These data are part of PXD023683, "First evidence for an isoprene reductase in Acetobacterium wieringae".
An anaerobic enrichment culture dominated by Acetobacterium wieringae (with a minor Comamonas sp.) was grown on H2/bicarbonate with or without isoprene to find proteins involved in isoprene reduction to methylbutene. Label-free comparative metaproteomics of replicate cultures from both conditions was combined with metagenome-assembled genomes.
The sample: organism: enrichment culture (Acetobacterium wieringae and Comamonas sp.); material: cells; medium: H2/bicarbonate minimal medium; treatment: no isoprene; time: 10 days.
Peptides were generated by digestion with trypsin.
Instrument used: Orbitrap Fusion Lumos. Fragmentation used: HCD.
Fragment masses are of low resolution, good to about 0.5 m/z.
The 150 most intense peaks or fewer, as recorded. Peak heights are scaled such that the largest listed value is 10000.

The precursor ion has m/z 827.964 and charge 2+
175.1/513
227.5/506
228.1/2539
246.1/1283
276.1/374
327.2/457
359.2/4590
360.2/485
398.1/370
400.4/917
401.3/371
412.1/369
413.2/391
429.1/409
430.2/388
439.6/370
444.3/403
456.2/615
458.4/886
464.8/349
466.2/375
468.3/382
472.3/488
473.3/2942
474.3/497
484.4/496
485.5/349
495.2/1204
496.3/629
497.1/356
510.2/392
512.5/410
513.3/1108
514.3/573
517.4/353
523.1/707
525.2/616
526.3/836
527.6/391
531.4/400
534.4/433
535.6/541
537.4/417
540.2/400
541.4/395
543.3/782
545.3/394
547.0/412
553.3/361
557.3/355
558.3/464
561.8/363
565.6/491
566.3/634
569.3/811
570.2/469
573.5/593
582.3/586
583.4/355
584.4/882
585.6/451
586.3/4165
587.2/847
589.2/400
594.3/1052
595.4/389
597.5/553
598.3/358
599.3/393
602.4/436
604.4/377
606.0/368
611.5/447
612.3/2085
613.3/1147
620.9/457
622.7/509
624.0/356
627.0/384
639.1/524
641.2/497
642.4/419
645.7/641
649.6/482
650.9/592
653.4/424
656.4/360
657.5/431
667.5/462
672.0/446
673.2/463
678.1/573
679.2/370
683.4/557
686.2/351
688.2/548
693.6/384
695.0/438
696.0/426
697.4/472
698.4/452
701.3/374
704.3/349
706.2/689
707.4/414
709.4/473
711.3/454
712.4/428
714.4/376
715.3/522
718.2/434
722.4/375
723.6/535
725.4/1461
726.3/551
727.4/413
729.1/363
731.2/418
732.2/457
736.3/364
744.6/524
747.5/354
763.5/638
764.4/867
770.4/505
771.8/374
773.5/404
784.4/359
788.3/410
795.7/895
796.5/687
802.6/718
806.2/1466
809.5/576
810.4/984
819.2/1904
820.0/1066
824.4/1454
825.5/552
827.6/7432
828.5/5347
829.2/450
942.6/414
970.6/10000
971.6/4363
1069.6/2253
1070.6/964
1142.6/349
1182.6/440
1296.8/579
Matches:
  [+43.0058]-AIMNLVPATQDVIVK | probable
PTMs: carbamylation on the N-terminus; Molecular formula: C73H127N19O22S; Share of listed intensity explained: 35%; Backbone bonds with an ion: 8 of 14; Neutral mass: 1653.913 Da; Residues the ladder does not order: A1-I2, M3-N4, P7-A8, Q10-D11, V12-I13, V14-K15
Annotation:
228.1,b2
246.1,y2
359.2,b3 or y3
456.2,b4-NH3
458.4,y4
473.3,b4
474.3,b4 iso1
526.3,y10-H2O++
558.3,a5
569.3,b5-NH3
586.3,b5
587.2,b5 iso1
667.5,b6-H2O
683.4,y6-H2O
701.3,y6
764.4,b7-H2O
802.6,y7
819.2,precursor-H2O++
970.6,y9
971.6,y9 iso1
1069.6,y10
1070.6,y10 iso1